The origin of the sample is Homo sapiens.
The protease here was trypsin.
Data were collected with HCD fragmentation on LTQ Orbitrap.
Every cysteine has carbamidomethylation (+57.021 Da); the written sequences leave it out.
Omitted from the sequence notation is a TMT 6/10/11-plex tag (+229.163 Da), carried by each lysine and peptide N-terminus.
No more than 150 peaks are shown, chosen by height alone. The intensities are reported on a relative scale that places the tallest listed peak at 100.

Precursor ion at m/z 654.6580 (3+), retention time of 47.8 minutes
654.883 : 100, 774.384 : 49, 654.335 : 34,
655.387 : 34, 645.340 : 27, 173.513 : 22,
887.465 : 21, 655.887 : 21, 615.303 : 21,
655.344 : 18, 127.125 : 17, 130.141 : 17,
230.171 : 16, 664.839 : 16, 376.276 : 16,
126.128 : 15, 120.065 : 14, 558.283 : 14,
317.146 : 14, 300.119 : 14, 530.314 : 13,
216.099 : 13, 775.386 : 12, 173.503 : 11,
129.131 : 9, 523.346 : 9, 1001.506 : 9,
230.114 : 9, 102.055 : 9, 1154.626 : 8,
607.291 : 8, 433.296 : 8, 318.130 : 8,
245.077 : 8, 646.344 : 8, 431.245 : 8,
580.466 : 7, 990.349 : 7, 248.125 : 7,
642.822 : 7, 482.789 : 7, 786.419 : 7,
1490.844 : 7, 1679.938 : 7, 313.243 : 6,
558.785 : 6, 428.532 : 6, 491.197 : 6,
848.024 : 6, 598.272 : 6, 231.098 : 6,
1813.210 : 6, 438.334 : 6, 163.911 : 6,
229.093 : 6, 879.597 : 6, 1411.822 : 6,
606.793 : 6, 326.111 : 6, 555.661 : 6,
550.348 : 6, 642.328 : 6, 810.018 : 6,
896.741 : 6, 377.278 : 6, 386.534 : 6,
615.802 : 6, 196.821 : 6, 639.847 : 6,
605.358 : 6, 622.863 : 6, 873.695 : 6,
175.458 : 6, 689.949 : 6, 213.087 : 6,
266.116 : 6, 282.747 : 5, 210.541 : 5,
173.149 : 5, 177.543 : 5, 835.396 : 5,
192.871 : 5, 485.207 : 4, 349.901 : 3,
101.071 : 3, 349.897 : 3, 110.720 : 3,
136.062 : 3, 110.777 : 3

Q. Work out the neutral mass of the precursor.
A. 1960.952 Da, calculated as (m/z − 1.00728) × 3.

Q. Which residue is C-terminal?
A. T, that is, threonine.

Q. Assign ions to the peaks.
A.
120.07 y1
248.13 y2
431.25 b2
530.31 b3
645.34 b4
774.38 b5
887.47 b6
1001.51 b7
102.06 y1-H2O
230.11 y2-H2O
231.10 y2-NH3
317.15 y3-H2O
318.13 y3-NH3
101.07 imm. Q
230.17 tag ion
126.13 reporter ion
127.13 reporter ion
129.13 reporter ion
130.14 reporter ion
646.34 b4 isotope
775.39 b5 isotope

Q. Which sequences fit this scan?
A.
1. NSVDELNNNVEAVSQT, very high, 99%

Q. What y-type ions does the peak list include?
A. y1 and y2.

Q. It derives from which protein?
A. Fibrinogen beta chain (FGB, P02675), residues 125 to 140.